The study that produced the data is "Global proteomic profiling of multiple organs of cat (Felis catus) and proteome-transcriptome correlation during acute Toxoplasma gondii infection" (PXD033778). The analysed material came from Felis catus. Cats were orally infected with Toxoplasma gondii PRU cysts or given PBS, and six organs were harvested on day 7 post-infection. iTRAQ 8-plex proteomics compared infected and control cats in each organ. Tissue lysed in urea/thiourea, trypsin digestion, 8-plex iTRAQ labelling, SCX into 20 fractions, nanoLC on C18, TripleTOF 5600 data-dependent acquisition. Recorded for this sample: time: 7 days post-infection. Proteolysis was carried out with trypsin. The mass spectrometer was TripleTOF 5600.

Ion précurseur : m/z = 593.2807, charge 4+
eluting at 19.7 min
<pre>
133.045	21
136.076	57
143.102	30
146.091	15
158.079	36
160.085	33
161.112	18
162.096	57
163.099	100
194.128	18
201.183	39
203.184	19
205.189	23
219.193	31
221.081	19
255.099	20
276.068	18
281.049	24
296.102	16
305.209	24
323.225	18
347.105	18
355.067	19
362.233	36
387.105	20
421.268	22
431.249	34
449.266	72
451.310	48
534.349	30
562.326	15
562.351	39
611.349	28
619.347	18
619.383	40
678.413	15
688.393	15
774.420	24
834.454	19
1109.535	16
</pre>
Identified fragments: 451.310 (y1+ +K[iTRAQ8plex]), 611.349 (y2+ +C[Carbamidomethyl]), 774.420 (y3+ +Y), 362.233 (b1+ +[iTRAQ8plex]-G), 449.266 (b2+ +S), 562.351 (b3+ +I), 619.383 (b4+ +G), 834.454 (b6+ +SQ), 1109.535 (b8+ +C[Carbamidomethyl]D), 431.249 (b2-H2O+), 688.393 (b5-H2O+), 421.268 (a2+), 534.349 (a3+), 276.068 (int(C[Carbamidomethyl]D)), 136.076 (Imm-Y)
Top hit: [iTRAQ8plex]-GSIGSQC[Carbamidomethyl]DAAGQC[Carbamidomethyl]YC[Carbamidomethyl]K[iTRAQ8plex] - 99%
PTMs: an iTRAQ 8-plex tag on the N-terminus, carbamidomethylation on C7, carbamidomethylation on C13, carbamidomethylation on C15 and an iTRAQ 8-plex tag on K16
Formula: C82[13C]14H156N28[15N]2O33S3
Precursor mass error: -3.7 ppm
Share of listed intensity explained: 43%
Bonds covered: 9 of 15
Organism: Felis catus